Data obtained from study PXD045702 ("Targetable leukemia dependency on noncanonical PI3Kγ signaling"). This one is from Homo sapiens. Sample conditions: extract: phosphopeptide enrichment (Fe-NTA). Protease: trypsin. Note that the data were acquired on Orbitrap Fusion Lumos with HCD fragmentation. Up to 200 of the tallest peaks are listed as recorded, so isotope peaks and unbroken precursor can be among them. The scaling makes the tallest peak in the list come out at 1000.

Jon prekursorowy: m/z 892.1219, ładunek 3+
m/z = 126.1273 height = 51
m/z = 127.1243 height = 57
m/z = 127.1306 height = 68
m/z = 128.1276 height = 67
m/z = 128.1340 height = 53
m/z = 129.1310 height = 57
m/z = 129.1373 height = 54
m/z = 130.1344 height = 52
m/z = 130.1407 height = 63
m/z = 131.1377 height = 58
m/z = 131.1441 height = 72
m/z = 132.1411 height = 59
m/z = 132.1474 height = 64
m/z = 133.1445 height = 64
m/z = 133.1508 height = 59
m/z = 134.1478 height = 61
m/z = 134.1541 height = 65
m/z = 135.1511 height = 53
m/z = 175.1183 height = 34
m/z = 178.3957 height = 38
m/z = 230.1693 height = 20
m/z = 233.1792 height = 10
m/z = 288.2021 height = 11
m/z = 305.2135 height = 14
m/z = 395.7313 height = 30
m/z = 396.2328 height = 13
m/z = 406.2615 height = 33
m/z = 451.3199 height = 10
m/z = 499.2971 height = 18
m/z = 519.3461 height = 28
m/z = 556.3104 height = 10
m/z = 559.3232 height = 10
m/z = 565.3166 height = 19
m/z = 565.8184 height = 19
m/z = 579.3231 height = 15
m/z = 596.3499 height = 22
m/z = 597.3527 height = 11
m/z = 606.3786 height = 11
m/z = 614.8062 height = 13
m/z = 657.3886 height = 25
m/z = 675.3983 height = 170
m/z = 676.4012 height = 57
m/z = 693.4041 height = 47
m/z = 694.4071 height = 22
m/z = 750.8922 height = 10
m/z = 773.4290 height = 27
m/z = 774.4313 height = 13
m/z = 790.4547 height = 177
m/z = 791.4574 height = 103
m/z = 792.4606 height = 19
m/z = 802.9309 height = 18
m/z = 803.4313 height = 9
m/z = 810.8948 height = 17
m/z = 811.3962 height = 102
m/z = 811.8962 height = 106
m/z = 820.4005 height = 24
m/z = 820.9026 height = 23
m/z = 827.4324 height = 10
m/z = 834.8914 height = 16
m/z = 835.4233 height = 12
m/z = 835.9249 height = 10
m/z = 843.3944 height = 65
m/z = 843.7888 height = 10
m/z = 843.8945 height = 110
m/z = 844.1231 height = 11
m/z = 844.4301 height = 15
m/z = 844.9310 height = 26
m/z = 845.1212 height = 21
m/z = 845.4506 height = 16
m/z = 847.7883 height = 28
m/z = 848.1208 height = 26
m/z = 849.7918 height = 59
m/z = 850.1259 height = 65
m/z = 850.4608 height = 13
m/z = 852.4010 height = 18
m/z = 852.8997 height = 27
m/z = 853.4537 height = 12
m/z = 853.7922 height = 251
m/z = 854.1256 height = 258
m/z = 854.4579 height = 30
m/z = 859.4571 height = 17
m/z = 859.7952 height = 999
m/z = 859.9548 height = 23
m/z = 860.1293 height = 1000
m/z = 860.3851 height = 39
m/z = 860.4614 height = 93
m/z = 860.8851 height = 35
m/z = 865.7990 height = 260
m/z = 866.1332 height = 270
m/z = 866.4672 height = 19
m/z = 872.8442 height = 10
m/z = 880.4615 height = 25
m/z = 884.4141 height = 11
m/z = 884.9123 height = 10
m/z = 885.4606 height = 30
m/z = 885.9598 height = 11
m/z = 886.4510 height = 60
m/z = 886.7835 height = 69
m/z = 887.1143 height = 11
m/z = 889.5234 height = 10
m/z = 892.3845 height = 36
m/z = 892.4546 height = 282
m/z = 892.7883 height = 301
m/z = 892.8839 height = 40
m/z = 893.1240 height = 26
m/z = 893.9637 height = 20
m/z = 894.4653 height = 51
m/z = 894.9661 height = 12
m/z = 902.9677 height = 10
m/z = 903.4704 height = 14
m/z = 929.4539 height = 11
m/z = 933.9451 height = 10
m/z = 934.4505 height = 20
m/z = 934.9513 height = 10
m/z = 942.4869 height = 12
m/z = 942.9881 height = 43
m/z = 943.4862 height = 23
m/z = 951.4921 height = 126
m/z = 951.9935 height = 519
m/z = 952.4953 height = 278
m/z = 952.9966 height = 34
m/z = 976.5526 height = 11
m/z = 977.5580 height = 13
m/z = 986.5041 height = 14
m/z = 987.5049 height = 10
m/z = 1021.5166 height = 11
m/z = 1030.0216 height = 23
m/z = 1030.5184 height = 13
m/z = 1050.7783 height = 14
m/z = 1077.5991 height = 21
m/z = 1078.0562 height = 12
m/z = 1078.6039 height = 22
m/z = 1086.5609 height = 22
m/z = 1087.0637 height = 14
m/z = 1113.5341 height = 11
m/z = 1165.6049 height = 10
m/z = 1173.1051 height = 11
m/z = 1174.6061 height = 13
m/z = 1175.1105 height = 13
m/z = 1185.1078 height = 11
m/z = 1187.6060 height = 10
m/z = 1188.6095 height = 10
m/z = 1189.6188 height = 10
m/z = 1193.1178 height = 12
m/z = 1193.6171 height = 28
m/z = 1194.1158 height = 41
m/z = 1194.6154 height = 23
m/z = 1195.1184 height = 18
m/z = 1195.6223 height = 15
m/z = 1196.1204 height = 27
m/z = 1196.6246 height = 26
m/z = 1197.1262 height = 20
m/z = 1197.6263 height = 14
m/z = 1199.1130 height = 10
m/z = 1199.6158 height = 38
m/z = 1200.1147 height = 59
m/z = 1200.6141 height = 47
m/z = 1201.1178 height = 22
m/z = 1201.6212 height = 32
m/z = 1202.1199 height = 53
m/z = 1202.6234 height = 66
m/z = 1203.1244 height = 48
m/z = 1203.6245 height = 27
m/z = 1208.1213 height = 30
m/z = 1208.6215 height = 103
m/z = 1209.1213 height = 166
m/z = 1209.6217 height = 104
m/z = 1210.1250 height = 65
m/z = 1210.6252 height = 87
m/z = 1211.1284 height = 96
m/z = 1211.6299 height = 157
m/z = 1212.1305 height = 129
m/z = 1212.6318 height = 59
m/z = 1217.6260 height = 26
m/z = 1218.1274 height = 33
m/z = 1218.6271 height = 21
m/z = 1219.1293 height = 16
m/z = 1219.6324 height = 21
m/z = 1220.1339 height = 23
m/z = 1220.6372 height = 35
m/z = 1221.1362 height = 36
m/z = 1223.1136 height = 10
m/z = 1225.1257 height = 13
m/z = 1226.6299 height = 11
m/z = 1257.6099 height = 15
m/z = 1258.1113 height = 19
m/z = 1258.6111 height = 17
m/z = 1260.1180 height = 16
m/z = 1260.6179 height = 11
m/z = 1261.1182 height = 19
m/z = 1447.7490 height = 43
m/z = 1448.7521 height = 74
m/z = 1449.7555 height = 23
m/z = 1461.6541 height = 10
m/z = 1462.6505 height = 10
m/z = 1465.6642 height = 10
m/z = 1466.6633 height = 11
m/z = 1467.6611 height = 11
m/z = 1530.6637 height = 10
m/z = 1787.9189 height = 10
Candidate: [TMTpro]-TLSS[Phospho]PSNRPSGETSVPPPPAVGR
Match confidence: 98%
Mods: a TMTpro tag on the N-terminus and phosphorylation on S4
From protein: Ataxin-2-like protein (ATXN2L, Q8WWM7)
Taxon: Homo sapiens
Neutral mass: 2673.344 Da
Order not shown by the fragments: N7-R8, P9-E12, P19-G22
Marked peaks: [(175.1183, "y1"), (499.2971, "y5"), (596.3499, "y6"), (693.4041, "y7"), (790.4547, "y8"), (395.7313, "y8^2"), (889.5234, "y9"), (976.5526, "y10"), (1077.5991, "y11"), (1447.7490, "y15"), (859.4571, "y17^2"), (902.9677, "y18^2"), (951.4921, "y19^2"), (406.2615, "b1"), (519.3461, "b2"), (606.3786, "b3"), (579.3231, "y6-17"), (773.4290, "y8-17"), (1189.6188, "y12-17"), (942.9881, "y19-17^2"), (675.3983, "b4-98"), (565.3166, "b8-98^2"), (844.4301, "b14-98^2"), (884.4141, "b14-18^2"), (893.9637, "b15-98^2"), (933.9451, "b15-18^2"), (942.4869, "b16-98^2"), (886.4510, "precursor-17^3"), (559.3232, "internal-PPPPAV"), (305.2135, "cleaved tag"), (126.1273, "reporter ion"), (127.1243, "reporter ion"), (127.1306, "reporter ion"), (128.1276, "reporter ion"), (128.1340, "reporter ion"), (129.1310, "reporter ion"), (129.1373, "reporter ion"), (130.1344, "reporter ion"), (130.1407, "reporter ion"), (131.1377, "reporter ion"), (131.1441, "reporter ion"), (132.1411, "reporter ion"), (132.1474, "reporter ion"), (133.1445, "reporter ion"), (133.1508, "reporter ion"), (134.1478, "reporter ion"), (134.1541, "reporter ion"), (135.1511, "reporter ion"), (396.2328, "y8^2 isotope"), (565.8184, "b8-98^2 isotope"), (597.3527, "y6 isotope"), (676.4012, "b4-98 isotope"), (694.4071, "y7 isotope"), (774.4313, "y8-17 isotope"), (791.4574, "y8 isotope"), (792.4606, "y8 2nd isotope"), (844.9310, "b14-98^2 isotope"), (859.9548, "y17^2 isotope"), (884.9123, "b14-18^2 isotope"), (886.7835, "precursor-17^3 isotope"), (887.1143, "precursor-17^3 2nd isotope"), (903.4704, "y18^2 isotope"), (934.4505, "b15-18^2 isotope"), (934.9513, "b15-18^2 2nd isotope"), (943.4862, "y19-17^2 isotope"), (977.5580, "y10 isotope"), (1078.6039, "y11 isotope"), (1448.7521, "y15 isotope"), (1449.7555, "y15 2nd isotope")]